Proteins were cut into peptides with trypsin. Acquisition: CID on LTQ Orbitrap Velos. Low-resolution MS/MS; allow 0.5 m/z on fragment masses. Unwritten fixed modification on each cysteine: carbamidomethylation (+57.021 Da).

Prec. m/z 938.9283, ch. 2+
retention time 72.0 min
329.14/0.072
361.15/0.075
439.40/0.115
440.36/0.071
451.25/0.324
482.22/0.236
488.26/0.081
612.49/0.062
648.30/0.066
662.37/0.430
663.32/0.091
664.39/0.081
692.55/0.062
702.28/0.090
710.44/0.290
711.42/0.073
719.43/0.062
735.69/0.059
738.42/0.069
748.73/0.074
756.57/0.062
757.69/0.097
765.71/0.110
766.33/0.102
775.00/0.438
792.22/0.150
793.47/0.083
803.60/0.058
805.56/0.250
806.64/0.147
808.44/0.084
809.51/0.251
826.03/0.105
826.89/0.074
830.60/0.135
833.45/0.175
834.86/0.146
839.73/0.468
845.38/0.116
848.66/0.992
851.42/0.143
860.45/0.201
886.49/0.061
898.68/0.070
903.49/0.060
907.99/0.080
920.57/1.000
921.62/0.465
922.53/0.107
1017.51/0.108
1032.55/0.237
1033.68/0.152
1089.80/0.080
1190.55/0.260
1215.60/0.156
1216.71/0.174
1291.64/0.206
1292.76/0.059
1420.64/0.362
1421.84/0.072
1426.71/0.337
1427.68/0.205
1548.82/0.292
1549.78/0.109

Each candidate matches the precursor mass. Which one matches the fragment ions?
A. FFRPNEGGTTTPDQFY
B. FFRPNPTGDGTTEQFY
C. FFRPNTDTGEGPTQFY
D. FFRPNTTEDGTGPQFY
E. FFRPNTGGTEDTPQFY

Candidate B: FFRPNPTGDGTTEQFY. Matched b and y ions per candidate: 11 for A, 18 for B, 12 for C, 11 for D and 12 for E.

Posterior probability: 0.99
Marked peaks: 329.14 [y2]; 451.25 [b3]; 662.37 [b5]; 663.32 [b5 iso1]; 775.00 [b14²⁺]; 792.22 [y14²⁺]; 845.38 [y7]; 848.66 [b15²⁺]; 860.45 [b7]; 1017.51 [y9]; 1032.55 [b9]; 1033.68 [b9 iso1]; 1190.55 [b11]; 1215.60 [y11]; 1291.64 [b12]; 1292.76 [b12 iso1]; 1420.64 [b13]; 1421.84 [b13 iso1]; 1426.71 [y13]; 1427.68 [y13 iso1]; 1548.82 [b14]; 1549.78 [b14 iso1]